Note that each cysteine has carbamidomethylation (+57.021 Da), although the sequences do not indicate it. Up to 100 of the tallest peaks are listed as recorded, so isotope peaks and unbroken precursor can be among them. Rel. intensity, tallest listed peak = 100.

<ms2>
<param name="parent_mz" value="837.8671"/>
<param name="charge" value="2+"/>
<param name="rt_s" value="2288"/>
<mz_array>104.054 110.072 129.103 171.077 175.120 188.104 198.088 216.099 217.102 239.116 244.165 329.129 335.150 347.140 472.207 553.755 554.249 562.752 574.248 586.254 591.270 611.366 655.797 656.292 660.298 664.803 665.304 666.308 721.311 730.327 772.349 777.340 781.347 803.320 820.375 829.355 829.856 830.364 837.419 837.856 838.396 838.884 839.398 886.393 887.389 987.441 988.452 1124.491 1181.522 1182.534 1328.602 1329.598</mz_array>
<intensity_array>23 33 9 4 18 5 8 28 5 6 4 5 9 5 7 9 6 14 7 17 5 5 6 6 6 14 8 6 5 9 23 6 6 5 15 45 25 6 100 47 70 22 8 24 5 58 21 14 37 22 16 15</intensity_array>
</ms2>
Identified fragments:
175.120,y1 +R
335.150,y2 +C
472.207,y3 +H
586.254,y4 +N
772.349,y6 +SV
886.393,y7 +N
987.441,y8 +T
1124.491,y9 +H
562.752,y9++
1181.522,y10 +G
591.270,y10++
1328.602,y11 +F
664.803,y11++
730.327,y12++ +M
216.099,b2 +NT
347.140,b3 +M
553.755,y9-H2O++
554.249,y9-NH3++
655.797,y11-H2O++
656.292,y11-NH3++
721.311,y12-H2O++
198.088,b2-H2O
329.129,b3-H2O
188.104,a2
829.355,prec-NH3++
239.116,int. HT
104.054,imm M
110.072,imm H
217.102,b2 M+1
665.304,y11++ M+1
829.856,prec-NH3++ M+1
830.364,prec-NH3++ M+2
887.389,y7 M+1
988.452,y8 M+1
1182.534,y10 M+1
1329.598,y11 M+1
Best hit: NTMFGHTNSVNHCR
ID confidence: 0.99
Elemental formula: C67H103N25O22S2
Calculated monoisotopic mass: 1673.7151 Da
Precursor mass error: +2.7 ppm
Share of listed intensity explained: 64%
Cleavages seen: 11 of 13
Species: Homo sapiens
Residues whose order the peaks leave open: N1-T2, S9-V10

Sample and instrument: The sample material stems from Homo sapiens. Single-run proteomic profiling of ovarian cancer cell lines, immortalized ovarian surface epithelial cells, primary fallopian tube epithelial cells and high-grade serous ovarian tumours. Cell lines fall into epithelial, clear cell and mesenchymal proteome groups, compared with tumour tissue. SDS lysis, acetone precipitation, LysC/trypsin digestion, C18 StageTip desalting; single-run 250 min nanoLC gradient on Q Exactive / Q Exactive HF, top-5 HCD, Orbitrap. Sample conditions: material: cell line; strain: IOSE397. The sample was digested using trypsin. Fragmentation technique: HCD.